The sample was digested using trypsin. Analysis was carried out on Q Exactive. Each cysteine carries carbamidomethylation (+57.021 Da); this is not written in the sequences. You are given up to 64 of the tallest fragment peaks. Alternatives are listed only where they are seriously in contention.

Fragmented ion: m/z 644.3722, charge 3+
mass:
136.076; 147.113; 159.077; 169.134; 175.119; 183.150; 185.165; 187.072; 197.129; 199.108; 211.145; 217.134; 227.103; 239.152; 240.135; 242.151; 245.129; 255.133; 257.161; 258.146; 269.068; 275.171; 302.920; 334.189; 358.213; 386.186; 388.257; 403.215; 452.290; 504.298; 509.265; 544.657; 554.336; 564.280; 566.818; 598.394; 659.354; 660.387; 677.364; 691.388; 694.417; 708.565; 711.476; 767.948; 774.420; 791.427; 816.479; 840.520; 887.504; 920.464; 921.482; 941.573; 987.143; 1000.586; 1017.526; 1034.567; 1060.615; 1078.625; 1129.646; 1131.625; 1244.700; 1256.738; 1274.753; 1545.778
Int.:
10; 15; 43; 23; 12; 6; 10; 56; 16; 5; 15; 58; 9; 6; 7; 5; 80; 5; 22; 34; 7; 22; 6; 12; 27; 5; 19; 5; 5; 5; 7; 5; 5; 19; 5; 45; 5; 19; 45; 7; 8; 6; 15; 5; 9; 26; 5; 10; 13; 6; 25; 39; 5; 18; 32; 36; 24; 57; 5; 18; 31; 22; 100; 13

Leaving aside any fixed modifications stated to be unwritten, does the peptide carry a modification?
No modification to report.

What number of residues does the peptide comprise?
Peptide length = 17 residues.

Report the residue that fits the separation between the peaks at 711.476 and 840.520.
Gap of 129.044 observed, consistent with residue mass 129.043 for glutamate (E).

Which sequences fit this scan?
DALPFLPVHTELPIIQK (confidence 0.99)

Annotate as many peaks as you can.
| m/z | ion |
|---|---|
| 1274.753 | y11 |
| 245.129 | internal PF |
| 217.134 | internal PF-CO |
| 1078.625 | y9 |
| 187.072 | b2 |
| 598.394 | y5 |
| 677.364 | internal PVHTEL |
| 159.077 | a2 |
| 941.573 | y8 |
| 258.146 | y2-NH3 |
| 358.213 | internal LPF |
| 1060.615 | y9-H2O |
| 169.134 | internal PV-CO |
| 257.161 | y2-H2O |
| 1256.738 | y11-H2O |
| 275.171 | y2 |
| 564.280 | internal PVHTE |
| 388.257 | y3 |
| 197.129 | internal PV |
| 711.476 | y6 |
| 211.145 | internal LP |
| 147.113 | y1 |
| 334.189 | internal PVH |
| 840.520 | y7 |
| 694.417 | y12++ |
| 183.150 | internal LP-CO |
| 816.479 | y14++ |
| 544.657 | y14+++ |
| 242.151 | internal IQ |
| 452.290 | internal PIIQ |
| 554.336 | internal PFLPV |
| 767.948 | y13++ |